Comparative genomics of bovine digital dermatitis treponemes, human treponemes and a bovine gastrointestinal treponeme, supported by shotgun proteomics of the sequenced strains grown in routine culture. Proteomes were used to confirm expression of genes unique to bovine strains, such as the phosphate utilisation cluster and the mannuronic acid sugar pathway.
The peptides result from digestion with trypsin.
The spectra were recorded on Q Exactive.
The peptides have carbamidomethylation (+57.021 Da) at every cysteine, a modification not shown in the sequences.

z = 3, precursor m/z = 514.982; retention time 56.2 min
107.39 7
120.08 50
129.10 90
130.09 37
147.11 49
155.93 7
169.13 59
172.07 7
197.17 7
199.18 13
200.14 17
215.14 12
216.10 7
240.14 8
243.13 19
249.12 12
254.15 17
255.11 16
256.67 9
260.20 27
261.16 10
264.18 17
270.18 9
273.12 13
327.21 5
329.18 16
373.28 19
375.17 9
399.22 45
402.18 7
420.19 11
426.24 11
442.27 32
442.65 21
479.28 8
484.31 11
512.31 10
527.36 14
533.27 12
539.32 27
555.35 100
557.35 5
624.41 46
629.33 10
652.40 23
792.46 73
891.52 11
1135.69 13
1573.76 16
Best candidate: AKELLPVGNTFLIK, 0.99
PTMs: none
Formula: C73H123N17O19
Observed mass: 1541.924 Da
Residues whose order the peaks leave open: A1-K2, G8-F11
Peak annotations: 147.11 = y1, 260.20 = y2, 373.28 = y3, 792.46 = y7, 891.52 = y8, 200.14 = b2, 329.18 = b3, 442.27 = b4, 555.35 = b5, 652.40 = b6, 129.10 = y1-18, 130.09 = y1-17, 527.36 = a5, 624.41 = a6, 172.07 = int GN, 215.14 = int EL-28, 216.10 = int NT, 243.13 = int EL, 249.12 = int TF, 254.15 = int PVG, 255.11 = int GNT-18, 261.16 = int FL, 273.12 = int GNT, 420.19 = int GNTF, 484.31 = int KELL, 120.08 = Imm-F